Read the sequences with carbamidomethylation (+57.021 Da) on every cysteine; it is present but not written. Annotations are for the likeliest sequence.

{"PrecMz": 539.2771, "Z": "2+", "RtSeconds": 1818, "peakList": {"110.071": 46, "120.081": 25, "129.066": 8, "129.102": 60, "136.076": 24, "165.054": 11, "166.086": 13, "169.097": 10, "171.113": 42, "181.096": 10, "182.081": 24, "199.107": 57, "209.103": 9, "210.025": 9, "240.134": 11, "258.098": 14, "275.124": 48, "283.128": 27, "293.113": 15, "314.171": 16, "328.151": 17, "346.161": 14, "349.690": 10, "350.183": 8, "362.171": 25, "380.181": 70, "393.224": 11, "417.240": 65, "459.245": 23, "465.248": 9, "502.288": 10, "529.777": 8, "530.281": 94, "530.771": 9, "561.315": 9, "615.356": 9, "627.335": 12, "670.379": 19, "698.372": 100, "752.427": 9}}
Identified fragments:
- y1 +Y, 182.081
- y2 +T, 283.128
- y3 +P, 380.181
- b2 +HH, 275.124
- b3 +A, 346.161
- b4 +L, 459.245
- b5 +A, 530.281
- b6 +P, 627.335
- b6++, 314.171
- b7 +A, 698.372
- b7++, 349.690
- y3-H2O, 362.171
- b3-H2O, 328.151
- a5, 502.288
- a7, 670.379
- internal AP, 169.097
- internal PT-CO, 171.113
- internal PT-H2O, 181.096
- internal PT, 199.107
- internal HA, 209.103
- internal APA, 240.134
- internal HALA, 393.224
- H immonium, 110.071
- Y immonium, 136.076
Possible peptides:
- HHALAPAPTY	0.99
Molecular formula: C50H72N14O13
Calculated monoisotopic mass: 1076.5403 Da
Protein: RNA binding protein fox-1 homolog 1 (RBFOX1, Q9NWB1)
Location: 343-352
Organism: Homo sapiens
Order not fixed by the main ion series: none

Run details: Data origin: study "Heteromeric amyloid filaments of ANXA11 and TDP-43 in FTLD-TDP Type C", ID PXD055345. The specimen is from Homo sapiens. The sample: material: prefrontal cortex, sarkosyl-insoluble filament extract; clinical group: FTLD-TDP type C; extract: sarkosyl-insoluble, chymotrypsin digest; fraction: 3. Proteolysis was carried out with chymotrypsin. The instrument was Q Exactive Plus, and the fragmentation method was HCD.